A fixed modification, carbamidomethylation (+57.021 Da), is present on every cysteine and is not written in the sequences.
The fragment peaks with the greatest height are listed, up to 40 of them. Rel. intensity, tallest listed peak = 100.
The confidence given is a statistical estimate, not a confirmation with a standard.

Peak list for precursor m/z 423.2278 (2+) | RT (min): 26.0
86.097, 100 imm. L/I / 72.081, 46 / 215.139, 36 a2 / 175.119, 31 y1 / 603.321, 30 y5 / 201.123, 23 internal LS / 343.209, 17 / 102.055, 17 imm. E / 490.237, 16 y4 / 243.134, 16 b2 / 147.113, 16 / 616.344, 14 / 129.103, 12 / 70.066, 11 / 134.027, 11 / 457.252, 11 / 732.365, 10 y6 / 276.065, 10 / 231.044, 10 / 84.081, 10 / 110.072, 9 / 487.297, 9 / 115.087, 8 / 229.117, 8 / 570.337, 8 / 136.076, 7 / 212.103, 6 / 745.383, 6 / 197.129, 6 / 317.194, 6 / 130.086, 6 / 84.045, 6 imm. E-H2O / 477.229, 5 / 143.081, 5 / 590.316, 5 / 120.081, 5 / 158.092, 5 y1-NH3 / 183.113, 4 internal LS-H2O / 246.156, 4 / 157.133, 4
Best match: LELSNNR [95%]
Modifications: none | Chemical formula: C34H60N12O13 | Mass error: +0.9 ppm | Share of listed intensity explained: 52% | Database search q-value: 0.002 | Observed mass: 844.441 Da | Residues the ladder does not order: S4-N6

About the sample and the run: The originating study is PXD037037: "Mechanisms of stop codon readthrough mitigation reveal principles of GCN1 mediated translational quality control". The study's record names Caenorhabditis elegans and Homo sapiens. Enzyme used for proteolysis: trypsin. Mass spectrometer: Q Exactive HF. Fragmentation method: HCD.